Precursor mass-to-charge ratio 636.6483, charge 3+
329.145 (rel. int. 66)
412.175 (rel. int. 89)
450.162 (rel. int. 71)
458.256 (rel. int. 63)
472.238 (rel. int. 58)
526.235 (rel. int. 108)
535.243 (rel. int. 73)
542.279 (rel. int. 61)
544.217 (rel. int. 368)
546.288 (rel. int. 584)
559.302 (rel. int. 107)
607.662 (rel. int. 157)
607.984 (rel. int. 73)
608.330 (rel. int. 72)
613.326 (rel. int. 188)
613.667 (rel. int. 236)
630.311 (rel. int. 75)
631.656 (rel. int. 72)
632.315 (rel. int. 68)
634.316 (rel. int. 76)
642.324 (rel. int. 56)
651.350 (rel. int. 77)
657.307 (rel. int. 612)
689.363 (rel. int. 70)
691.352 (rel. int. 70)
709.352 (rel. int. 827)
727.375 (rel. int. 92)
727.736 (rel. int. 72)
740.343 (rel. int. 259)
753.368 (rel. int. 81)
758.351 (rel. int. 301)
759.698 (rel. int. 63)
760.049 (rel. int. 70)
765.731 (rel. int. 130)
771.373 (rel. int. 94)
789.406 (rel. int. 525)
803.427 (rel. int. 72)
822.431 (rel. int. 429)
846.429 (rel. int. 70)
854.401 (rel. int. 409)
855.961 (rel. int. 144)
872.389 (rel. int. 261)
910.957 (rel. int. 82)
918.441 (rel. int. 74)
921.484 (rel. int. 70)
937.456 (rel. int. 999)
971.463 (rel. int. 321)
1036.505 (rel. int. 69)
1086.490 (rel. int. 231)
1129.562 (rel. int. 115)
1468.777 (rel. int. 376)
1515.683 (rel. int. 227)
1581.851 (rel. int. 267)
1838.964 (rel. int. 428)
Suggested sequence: (cam)-C(cam)PTQLTNVDLYGNDIK [0.60]
Measured neutral mass: 1906.923 Da
Labelled peaks: y5 546.29, y6 709.35, y7 822.43, y8 937.46, b4 544.22, b5 657.31, b6 758.35, b7 872.39, b8 971.46, b9 1086.49, y4-17 472.24, b6-18 740.34, b13-18 1515.68, internal-NVD 329.15, internal-YGND 450.16

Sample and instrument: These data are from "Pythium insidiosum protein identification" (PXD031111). The material is from Pythium sp. PV So7. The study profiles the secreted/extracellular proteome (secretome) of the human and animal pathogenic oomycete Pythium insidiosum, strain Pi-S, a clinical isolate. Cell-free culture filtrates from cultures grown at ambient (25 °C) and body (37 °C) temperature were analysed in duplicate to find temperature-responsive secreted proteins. The sample: strain: Pi-S; material: cell-free culture filtrate; medium: Sabouraud dextrose broth; time: 7 days; treatment: 25 °C (ambient temperature). The protease here was trypsin. MS instrument: Bruker Daltonics micrOTOF series.